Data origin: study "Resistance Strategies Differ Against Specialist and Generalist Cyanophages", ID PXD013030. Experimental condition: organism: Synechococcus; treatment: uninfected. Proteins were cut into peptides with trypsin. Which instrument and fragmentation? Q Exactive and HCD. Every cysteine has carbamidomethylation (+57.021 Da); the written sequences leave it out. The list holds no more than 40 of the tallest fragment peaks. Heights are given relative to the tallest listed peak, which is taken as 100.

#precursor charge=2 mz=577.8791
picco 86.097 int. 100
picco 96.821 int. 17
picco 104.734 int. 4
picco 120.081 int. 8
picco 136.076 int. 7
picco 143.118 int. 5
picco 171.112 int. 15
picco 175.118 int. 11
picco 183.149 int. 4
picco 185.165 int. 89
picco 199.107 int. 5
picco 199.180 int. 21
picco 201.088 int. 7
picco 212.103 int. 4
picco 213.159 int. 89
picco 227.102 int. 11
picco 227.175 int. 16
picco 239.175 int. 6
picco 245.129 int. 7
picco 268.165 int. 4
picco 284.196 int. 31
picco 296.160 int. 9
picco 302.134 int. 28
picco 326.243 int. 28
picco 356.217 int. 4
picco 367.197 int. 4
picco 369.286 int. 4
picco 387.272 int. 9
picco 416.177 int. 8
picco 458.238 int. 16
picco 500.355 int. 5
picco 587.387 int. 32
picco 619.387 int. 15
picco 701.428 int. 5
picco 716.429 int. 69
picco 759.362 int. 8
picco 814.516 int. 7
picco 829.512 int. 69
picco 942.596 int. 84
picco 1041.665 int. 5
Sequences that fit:
1. LVILESILVR (99%)
Elemental formula: C54H99N13O14; Monoisotopic mass: 1153.7434 Da; Intensity explained: 72%; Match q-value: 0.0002; Measured neutral mass: 1153.744 Da; Residues whose order the peaks leave open: L8-V9
Peak annotations:
y1 +R 175.118
y3 +LV 387.272
y4 +I 500.355
y5 +S 587.387
y6 +E 716.429
y7 +L 829.512
y8 +I 942.596
y9 +V 1041.665
b2 +LV 213.159
b3 +I 326.243
a2 185.165
int IL-CO 199.180
int IL 227.175
int ILE 356.217
imm L/I 86.097